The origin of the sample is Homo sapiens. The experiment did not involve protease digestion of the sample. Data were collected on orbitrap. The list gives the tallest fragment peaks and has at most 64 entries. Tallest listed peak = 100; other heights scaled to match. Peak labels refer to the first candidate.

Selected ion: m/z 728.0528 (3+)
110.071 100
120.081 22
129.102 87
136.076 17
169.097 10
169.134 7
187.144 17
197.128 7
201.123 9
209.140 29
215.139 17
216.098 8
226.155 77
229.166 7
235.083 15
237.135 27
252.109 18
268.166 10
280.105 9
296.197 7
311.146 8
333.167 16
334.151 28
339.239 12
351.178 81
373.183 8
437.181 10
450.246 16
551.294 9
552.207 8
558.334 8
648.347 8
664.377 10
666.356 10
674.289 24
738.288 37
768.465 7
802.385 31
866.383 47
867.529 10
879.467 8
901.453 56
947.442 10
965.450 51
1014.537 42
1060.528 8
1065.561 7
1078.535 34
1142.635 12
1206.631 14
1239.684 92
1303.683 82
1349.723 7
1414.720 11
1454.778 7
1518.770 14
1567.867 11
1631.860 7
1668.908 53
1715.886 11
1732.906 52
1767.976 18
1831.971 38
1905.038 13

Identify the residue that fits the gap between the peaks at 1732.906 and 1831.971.
The residue matching the gap of 99.065 is valine (V), residue mass 99.068.

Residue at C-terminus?
That is methionine (M).

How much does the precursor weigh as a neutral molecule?
Using (m/z − 1.00728) × 3, the mass is 2181.137 Da.

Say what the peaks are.
110.071: H immonium; 187.144: int. TL-CO; 197.128: int. TL-H2O; 201.123: int. VT; 209.140: int. HV-CO; 215.139: int. TL; 216.098: int. SQ; 226.155: int. PK; 237.135: int. HV; 252.109: int. NH; 333.167: b3-H2O; 334.151: b3-NH3; 339.239: int. PKI; 351.178: b3; 373.183: y3-CH4SO; 437.181: y3; 450.246: b4; 551.294: b5; 552.207: y4; 664.377: b6; 674.289: y5-CH4SO; 738.288: y5; 802.385: y6-CH4SO; 866.383: y6; 879.467: b8; 901.453: y7-CH4SO; 947.442: y7-H2O; 965.450: y7; 1014.537: y8-CH4SO; 1060.528: y8-H2O; 1078.535: y8; 1142.635: y9-CH4SO; 1206.631: y9; 1239.684: y10-CH4SO; 1303.683: y10; 1414.720: y11-NH3; 1454.778: y12-CH4SO; 1518.770: y12; 1567.867: y13-CH4SO; 1631.860: y13; 1668.908: y14-CH4SO; 1715.886: y14-NH3; 1732.906: y14; 1767.976: y15-CH4SO; 1831.971: y15; 1905.038: y16-CH4SO

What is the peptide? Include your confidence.
VNHVTLSQPKIVKWDRDM[Oxidation] (0.99)